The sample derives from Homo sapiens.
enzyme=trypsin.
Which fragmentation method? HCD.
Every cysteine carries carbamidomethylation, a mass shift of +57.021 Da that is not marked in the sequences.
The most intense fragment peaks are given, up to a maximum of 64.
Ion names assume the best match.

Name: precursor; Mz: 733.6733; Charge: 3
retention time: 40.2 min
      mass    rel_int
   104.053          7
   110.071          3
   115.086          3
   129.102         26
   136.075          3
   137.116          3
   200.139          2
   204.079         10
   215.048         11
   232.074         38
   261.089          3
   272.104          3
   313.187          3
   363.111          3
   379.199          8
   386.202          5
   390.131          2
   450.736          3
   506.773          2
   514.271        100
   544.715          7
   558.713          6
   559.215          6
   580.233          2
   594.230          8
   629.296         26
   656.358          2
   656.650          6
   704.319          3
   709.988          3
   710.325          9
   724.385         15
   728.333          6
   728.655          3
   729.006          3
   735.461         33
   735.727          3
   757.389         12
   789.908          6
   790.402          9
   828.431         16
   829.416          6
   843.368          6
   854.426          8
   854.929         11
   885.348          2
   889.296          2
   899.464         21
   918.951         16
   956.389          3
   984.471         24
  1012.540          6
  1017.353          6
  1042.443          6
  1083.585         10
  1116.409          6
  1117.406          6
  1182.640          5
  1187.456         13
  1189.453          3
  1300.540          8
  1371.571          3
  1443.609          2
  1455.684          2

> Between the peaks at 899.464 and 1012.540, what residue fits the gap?
Delta = 113.076; match: leucine or isoleucine (L/I) (residue mass 113.084).

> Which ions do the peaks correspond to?
514.27: y5, 629.30: y6 +D, 757.39: y7 +K, 379.20: y7++, 828.43: y8 +A, 899.46: y9 +A, 1012.54: y10 +I, 506.77: y10++, 1083.59: y11 +A, 1182.64: y12 +V, 724.39: y14++ +HQ, 789.91: y15++ +M, 854.43: y16++ +E, 918.95: y17++ +E, 984.47: y18++ +M, 656.65: y18+++, 709.99: y19+++ +C, 232.07: b2 +AC, 363.11: b3 +M, 889.30: b7, 1017.35: b8 +Q, 1116.41: b9 +V, 558.71: b9++, 1187.46: b10 +A, 594.23: b10++, 1300.54: b11 +I, 1371.57: b12 +A, 843.37: b15++ +AKD, 204.08: a2, 200.14: int(AK), 261.09: int(ME), 386.20: int(AAKD), 390.13: int(MEE), 104.05: imm. M, 110.07: imm. H, 559.22: b9++ isotope, 854.93: y16++ isotope, 1117.41: b9 isotope

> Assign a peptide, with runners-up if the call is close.
ACMEEMHQVAIAAKDPANGR
How sure: 0.99